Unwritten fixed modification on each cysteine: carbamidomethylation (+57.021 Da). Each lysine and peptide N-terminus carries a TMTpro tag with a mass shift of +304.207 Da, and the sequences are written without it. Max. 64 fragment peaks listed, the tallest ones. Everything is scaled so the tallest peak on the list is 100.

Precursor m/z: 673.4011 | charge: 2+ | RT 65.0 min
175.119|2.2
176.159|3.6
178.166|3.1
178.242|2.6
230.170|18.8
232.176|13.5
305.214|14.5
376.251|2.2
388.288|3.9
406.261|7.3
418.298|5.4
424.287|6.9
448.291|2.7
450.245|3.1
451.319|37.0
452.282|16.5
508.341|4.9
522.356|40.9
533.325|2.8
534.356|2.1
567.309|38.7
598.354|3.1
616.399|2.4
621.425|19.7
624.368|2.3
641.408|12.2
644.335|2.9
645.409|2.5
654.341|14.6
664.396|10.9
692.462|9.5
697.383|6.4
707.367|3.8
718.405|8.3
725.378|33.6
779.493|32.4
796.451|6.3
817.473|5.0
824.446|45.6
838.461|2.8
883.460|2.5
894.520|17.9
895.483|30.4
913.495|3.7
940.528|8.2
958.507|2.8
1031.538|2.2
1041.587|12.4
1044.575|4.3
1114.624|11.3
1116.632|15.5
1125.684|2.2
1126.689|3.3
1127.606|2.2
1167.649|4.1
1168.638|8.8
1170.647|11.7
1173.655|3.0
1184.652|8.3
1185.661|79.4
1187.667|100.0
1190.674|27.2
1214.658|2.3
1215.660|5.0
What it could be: {"FDSAVAK": "high"}
Mods: only the fixed ones
Molecular formula: C49[13C]14H102N10[15N]4O17
Theoretical neutral mass: 1344.7898 Da
Matched intensity: 47%
Backbone bonds with an ion: 6 of 6
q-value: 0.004
Source protein: MICOS complex subunit MIC60 (IMMT, Q16891)
Protein's organism: Homo sapiens
Precursor neutral mass: 1344.788 Da
Stretches of unproven order: none
Peak annotations:
824.446 b5
522.356 y2
567.309 b2
451.319 y1
725.378 b4
779.493 y5
895.483 b6
621.425 y3
894.520 y6
452.282 b1
654.341 b3
305.214 intact tag
664.396 parent-18^2
692.462 y4
424.287 a1
697.383 a4
796.451 a5
707.367 b4-18

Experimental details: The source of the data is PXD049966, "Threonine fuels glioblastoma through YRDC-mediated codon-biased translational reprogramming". The analysed material came from Homo sapiens. Sample details: strain: GSC456; material: glioblastoma stem cells; health: glioblastoma; fraction: 04. Digestion enzyme: trypsin. The instrument in this experiment was Orbitrap Fusion Lumos; ions were fragmented by HCD.